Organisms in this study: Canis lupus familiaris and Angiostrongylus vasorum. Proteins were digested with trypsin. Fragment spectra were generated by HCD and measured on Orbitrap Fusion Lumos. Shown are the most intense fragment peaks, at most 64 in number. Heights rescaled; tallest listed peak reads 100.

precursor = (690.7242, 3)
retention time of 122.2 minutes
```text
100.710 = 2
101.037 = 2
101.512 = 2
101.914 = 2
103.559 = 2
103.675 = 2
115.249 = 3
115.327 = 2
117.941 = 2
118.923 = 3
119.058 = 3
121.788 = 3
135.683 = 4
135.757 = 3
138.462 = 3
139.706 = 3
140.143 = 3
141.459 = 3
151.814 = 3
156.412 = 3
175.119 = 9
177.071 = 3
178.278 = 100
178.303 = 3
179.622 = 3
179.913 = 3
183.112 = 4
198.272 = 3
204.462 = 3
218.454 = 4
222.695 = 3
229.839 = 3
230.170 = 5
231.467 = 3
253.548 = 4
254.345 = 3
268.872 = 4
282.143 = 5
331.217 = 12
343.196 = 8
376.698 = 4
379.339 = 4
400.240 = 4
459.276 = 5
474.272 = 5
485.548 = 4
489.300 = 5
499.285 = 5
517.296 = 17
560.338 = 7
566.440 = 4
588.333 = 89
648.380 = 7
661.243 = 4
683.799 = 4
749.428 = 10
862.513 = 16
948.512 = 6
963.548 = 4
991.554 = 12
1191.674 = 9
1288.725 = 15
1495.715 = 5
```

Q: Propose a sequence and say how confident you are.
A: (+229.16)-TWAPPPSIELTNFLVR - 99%

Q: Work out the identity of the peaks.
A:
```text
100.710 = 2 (unassigned)
101.037 = 2 (unassigned)
101.512 = 2 (unassigned)
101.914 = 2 (unassigned)
103.559 = 2 (unassigned)
103.675 = 2 (unassigned)
115.249 = 3 (unassigned)
115.327 = 2 (unassigned)
117.941 = 2 (unassigned)
118.923 = 3 (unassigned)
119.058 = 3 (unassigned)
121.788 = 3 (unassigned)
135.683 = 4 (unassigned)
135.757 = 3 (unassigned)
138.462 = 3 (unassigned)
139.706 = 3 (unassigned)
140.143 = 3 (unassigned)
141.459 = 3 (unassigned)
151.814 = 3 (unassigned)
156.412 = 3 (unassigned)
175.119 = 9 (y1)
177.071 = 3 (unassigned)
178.278 = 100 (unassigned)
178.303 = 3 (unassigned)
179.622 = 3 (unassigned)
179.913 = 3 (unassigned)
183.112 = 4 (unassigned)
198.272 = 3 (unassigned)
204.462 = 3 (unassigned)
218.454 = 4 (unassigned)
222.695 = 3 (unassigned)
229.839 = 3 (unassigned)
230.170 = 5 (whole tag)
231.467 = 3 (unassigned)
253.548 = 4 (unassigned)
254.345 = 3 (unassigned)
268.872 = 4 (unassigned)
282.143 = 5 (int. PPS)
331.217 = 12 (b1)
343.196 = 8 (unassigned)
376.698 = 4 (unassigned)
379.339 = 4 (unassigned)
400.240 = 4 (unassigned)
459.276 = 5 (unassigned)
474.272 = 5 (int. NFLV)
485.548 = 4 (unassigned)
489.300 = 5 (a2)
499.285 = 5 (b2-H2O)
517.296 = 17 (b2)
560.338 = 7 (a3)
566.440 = 4 (unassigned)
588.333 = 89 (b3)
648.380 = 7 (y5)
661.243 = 4 (unassigned)
683.799 = 4 (unassigned)
749.428 = 10 (y6)
862.513 = 16 (y7)
948.512 = 6 (b7-H2O)
963.548 = 4 (unassigned)
991.554 = 12 (y8)
1191.674 = 9 (y10)
1288.725 = 15 (y11)
1495.715 = 5 (unassigned)
```

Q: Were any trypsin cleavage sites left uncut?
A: None were missed.